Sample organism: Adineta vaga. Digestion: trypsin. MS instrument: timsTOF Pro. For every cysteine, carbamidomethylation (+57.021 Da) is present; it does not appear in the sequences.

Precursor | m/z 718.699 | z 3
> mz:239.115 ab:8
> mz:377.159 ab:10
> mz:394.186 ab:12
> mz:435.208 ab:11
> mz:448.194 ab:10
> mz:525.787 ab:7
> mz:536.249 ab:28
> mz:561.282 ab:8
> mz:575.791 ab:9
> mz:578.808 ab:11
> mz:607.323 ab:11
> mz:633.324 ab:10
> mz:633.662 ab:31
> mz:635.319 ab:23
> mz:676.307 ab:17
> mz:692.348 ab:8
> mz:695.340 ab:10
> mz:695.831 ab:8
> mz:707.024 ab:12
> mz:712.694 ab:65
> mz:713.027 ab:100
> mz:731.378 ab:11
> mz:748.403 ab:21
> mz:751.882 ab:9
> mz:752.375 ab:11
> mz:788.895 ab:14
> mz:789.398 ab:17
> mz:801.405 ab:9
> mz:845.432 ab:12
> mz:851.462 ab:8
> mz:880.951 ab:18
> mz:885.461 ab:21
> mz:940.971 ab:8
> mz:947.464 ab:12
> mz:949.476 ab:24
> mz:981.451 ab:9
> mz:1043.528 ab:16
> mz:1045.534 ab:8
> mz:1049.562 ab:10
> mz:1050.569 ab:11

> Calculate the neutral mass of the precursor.
Computed: 2153.075 Da. Method: (m/z − 1.00728) × 3.

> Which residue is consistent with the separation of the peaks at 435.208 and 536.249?
The match is threonine (T): gap 101.041, residue mass 101.048.

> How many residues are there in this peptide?
The peptide is 19 residues long.

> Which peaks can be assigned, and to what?
- 435.208: y3
- 536.249: y4
- 635.319: y5
- 748.403: y6
- 885.461: y7
- 1043.528: y9
- 578.808: y10++
- 607.323: y11++
- 731.378: y13++
- 788.895: y14++
- 845.432: y15++
- 880.951: y16++
- 949.476: y17++
- 633.324: y17+++
- 394.186: b3
- 940.971: y17-NH3++
- 239.115: b2-H2O
- 377.159: b3-NH3
- 448.194: b4-NH3
- 561.282: b5-NH3
- 676.307: b6-NH3
- 981.451: b9-NH3
- 575.791: b11-H2O++
- 695.340: b13-NH3++
- 751.882: b14-NH3++
- 801.405: b15-NH3++
- 712.694: precursor-H2O+++
- 713.027: precursor-NH3+++
- 789.398: y14++ iso1

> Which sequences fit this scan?
QQHAIDTFGIGTHLVTCQK
Reliability: 99%
Also possible: none